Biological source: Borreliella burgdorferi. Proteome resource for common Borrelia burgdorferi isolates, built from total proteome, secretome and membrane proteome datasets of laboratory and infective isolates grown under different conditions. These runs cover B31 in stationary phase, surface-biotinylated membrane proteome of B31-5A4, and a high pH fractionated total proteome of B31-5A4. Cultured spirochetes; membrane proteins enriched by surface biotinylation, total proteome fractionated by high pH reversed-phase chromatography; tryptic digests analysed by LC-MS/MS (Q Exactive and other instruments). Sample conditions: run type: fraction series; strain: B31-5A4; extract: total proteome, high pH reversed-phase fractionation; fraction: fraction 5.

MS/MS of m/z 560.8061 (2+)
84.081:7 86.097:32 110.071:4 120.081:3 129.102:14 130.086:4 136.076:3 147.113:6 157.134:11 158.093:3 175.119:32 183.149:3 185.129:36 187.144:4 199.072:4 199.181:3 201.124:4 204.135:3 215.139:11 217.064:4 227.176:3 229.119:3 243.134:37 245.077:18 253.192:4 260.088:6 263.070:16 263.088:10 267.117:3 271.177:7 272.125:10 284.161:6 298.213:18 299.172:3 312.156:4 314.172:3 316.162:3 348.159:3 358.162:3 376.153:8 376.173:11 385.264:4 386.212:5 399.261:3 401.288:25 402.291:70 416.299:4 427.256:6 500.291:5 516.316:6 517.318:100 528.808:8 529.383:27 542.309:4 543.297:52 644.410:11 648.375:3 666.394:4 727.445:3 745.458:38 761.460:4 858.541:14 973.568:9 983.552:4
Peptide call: M[Oxidation]DITDIRIK
Match confidence: 99%
Mods: oxidation on M1
Chemical formula: C47H85N13O16S
Calculated mass: 1119.5958 Da
Precursor mass error: +1.7 ppm
Bond coverage: 7 of 8
Ions assigned: 147.113 = y1 | 416.299 = y3 | 529.383 = y4 | 644.410 = y5 | 745.458 = y6 | 858.541 = y7 | 973.568 = y8 | 263.070 = b2 | 376.153 = b3 | 129.102 = y1-H2O | 130.086 = y1-NH3 | 727.445 = y6-H2O | 199.072 = b2-CH4SO | 312.156 = b3-CH4SO | 348.159 = a3 | 528.808 = precursor-CH4SO 2+ | 84.081 = immonium K-NH3 | 86.097 = immonium L/I